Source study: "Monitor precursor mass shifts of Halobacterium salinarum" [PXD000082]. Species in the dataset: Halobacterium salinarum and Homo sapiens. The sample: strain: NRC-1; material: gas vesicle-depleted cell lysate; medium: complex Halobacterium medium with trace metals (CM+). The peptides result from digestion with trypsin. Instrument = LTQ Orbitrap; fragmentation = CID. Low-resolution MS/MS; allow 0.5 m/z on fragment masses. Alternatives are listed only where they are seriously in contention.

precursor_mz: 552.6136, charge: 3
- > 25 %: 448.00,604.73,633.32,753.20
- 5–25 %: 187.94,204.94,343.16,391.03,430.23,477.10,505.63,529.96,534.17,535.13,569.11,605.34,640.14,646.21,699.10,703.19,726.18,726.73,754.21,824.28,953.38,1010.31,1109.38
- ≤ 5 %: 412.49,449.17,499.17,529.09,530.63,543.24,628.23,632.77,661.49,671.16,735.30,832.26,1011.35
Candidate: LTPQEALAEGVVGGEW
Conf.: confident, 99%
Formula: C74H114N18O25
Calculated monoisotopic mass: 1654.8203 Da
Precursor error: -0.8 ppm
Explained intensity: 79%
Bonds covered: 10 of 15
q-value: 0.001
Species: Halobacterium salinarum
Observed mass: 1654.819 Da
Specificity: one end was not made by the enzyme
Order not fixed by the main ion series: L1-E5, G14-E15
Fragment annotation: y1 = 204.94; y3 = 391.03; b8 2+ = 412.49; y4 = 448.00; y4 isotope = 449.17; b9 2+ = 477.10; b10 2+ = 505.63; y5-H2O = 529.09; b5 = 569.11; b12 2+ = 604.73; y6-H2O = 628.23; b13 2+ = 633.32; b6 = 640.14; y6 = 646.21; y7 = 703.19; b15 2+ = 726.18; b7-H2O = 735.30; b7 = 753.20; b7 isotope = 754.21; b8 = 824.28; y8 = 832.26; b9 = 953.38; b10 = 1010.31; b10 isotope = 1011.35; b11 = 1109.38